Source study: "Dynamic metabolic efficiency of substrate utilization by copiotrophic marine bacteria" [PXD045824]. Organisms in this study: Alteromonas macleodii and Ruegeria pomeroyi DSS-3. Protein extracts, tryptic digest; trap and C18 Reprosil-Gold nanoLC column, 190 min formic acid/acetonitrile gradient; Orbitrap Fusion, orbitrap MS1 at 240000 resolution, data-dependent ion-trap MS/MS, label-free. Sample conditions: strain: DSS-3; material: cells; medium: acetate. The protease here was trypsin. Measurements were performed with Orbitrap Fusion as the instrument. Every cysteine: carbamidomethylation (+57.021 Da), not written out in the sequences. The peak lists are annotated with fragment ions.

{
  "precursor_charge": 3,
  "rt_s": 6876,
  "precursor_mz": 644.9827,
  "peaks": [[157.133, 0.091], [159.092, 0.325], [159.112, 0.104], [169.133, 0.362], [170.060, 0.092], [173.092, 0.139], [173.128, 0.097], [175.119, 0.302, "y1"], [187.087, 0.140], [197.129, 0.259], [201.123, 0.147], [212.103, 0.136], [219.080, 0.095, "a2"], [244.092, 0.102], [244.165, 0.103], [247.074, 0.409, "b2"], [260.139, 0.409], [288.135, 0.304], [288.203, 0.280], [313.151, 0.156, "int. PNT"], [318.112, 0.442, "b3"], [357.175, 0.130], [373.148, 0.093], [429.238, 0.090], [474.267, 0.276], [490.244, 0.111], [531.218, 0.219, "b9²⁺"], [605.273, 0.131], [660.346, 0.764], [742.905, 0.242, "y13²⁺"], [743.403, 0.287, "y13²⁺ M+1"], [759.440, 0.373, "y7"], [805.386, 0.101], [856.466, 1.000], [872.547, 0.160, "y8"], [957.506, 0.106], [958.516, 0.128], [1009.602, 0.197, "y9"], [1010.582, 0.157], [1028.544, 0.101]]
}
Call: MDAMPNTYHLGFLLGPR (confidence 90%); TWQDLCTATPVWGEIR (confidence 5%)
The fragments do not clearly separate these candidates.
Mods: none | Molecular formula: C87H133N23O23S2 | Monoisotopic mass: 1931.9386 Da | Share of listed intensity explained: 31% | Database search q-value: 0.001 | Species: Ruegeria pomeroyi | Order not shown by the fragments: M1-D2, P5-Y8, G11-P16